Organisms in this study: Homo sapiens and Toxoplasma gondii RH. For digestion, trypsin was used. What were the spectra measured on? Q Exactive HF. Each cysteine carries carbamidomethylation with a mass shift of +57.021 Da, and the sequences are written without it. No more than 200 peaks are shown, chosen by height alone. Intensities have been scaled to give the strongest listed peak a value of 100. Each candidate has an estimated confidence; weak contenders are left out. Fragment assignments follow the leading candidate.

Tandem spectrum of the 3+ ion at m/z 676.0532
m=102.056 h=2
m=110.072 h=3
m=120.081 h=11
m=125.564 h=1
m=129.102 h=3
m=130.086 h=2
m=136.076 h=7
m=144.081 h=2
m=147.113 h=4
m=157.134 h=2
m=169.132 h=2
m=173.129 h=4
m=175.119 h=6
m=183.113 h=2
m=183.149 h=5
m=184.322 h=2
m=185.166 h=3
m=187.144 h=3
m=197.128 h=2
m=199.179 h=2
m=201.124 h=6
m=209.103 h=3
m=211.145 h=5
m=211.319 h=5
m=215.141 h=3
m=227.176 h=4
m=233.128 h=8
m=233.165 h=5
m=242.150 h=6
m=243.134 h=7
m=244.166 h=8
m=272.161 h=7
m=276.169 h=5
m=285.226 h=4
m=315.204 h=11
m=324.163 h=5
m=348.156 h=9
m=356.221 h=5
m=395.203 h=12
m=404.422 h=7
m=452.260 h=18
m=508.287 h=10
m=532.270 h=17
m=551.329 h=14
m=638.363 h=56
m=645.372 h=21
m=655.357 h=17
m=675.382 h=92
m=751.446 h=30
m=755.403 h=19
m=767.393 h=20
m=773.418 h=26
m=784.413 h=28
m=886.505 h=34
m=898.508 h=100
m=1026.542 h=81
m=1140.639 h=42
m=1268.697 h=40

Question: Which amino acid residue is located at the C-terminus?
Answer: K (lysine).

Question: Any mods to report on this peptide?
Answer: Modifications to report: none.

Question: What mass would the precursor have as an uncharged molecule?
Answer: Neutral mass = 3 × (m/z − 1.00728) = 2025.138 Da.

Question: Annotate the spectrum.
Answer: y1 (147.113); y2 (244.166); y3 (315.204); y4 (452.260); y5 (551.329); y5^2 (276.169); y6 (638.363); y7 (751.446); y8 (898.508); y10 (1140.639); y12 (1268.697); b2 (211.145); b9 (886.505); y1-H2O (129.102); y1-NH3 (130.086); a2 (183.149); internal-SL-CO (173.129); internal-SL-H2O (183.113); internal-SL (201.124); internal-HA (209.103); internal-LE-CO (215.141); internal-ALG (242.150); internal-LE (243.134); internal-SLA (272.161); internal-PYS (348.156); internal-SVHA (395.203); imm(E) (102.056); imm(H) (110.072); imm(F) (120.081); imm(Y) (136.076)

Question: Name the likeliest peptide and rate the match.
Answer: {"LPYSLALGALEFLSVHAPK": 0.99}

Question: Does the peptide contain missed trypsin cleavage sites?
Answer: None.